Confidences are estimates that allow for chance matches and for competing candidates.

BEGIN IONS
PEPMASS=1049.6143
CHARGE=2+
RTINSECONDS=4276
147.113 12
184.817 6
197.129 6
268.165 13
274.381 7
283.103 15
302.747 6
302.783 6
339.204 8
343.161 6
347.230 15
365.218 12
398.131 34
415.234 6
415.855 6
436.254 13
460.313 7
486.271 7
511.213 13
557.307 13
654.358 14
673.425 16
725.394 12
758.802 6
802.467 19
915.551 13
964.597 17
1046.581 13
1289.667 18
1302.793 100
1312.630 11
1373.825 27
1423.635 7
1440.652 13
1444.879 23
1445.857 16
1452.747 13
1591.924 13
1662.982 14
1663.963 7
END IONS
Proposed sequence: APAPVAFAAPVAAPLAAPILNR
Certainty: 0.90
Chemical formula: C99H160N26O24
Precursor mass error: +2.0 ppm
Protein's organism: Drosophila melanogaster
Precursor neutral mass: 2097.214 Da
Ion assignments:
964.597	y9
1302.793	y13
1373.825	y14
1444.879	y15
1591.924	y16
1662.982	y17
436.254	b5
654.358	b7
725.394	b8
268.165	APV internal
339.204	APVA internal
365.218	PAPV internal
415.234	PVAF internal
486.271	PVAFA internal
557.307	PVAFAA internal

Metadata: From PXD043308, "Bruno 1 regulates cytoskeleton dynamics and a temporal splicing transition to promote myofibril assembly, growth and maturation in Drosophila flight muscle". Taxonomy: Drosophila melanogaster. Conditions of this sample: material: flight muscle. The digest was prepared with trypsin. Mass spectrometer: Q Exactive HF. Fragmentation method: HCD.